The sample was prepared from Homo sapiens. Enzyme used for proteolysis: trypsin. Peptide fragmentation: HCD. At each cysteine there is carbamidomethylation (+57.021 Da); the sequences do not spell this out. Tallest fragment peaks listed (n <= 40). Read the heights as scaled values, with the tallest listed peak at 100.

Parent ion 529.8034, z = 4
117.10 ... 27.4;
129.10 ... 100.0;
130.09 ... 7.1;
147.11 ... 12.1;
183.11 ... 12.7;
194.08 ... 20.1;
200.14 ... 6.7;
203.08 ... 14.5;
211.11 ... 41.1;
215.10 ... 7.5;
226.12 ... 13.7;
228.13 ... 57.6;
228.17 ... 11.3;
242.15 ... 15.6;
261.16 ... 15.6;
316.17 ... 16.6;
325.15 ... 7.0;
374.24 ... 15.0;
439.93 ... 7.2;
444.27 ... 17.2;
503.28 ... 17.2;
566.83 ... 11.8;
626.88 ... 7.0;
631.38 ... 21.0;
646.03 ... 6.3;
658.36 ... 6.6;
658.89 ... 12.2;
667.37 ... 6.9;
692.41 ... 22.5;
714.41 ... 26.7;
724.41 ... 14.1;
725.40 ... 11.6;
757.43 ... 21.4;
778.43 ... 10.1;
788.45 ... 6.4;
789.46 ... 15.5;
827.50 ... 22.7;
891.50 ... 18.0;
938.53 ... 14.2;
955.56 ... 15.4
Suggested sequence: VQVDVKMAILQIM(ox)KELNK 99%
Modified residues: oxidation on M13
Molecular formula: C93H166N24O27S2
Error: +2.3 ppm
Cleavages seen: 12 of 17
From protein: Transcription intermediary factor 1-beta (TRIM28, Q13263)
Residues: 291-308
Taxon: Homo sapiens
Order taken from the database: V1-Q2, V3-V5, A8-I9, L10-Q11
Assigned peaks:
* 147.11 = y(1)
* 261.16 = y(2)
* 374.24 = y(3)
* 503.28 = y(4)
* 631.38 = y(5)
* 778.43 = y(6)
* 891.50 = y(7)
* 566.83 = y(9)^2
* 658.89 = y(11)^2
* 724.41 = y(12)^2
* 788.45 = y(13)^2
* 228.13 = b(2)
* 129.10 = y(1)-18
* 130.09 = y(1)-17
* 714.41 = y(6)-64
* 827.50 = y(7)-64
* 955.56 = y(8)-64
* 626.88 = y(11)-64^2
* 692.41 = y(12)-64^2
* 211.11 = b(2)-17
* 200.14 = a(2)
* 316.17 = int MAI
* 444.27 = int KMAI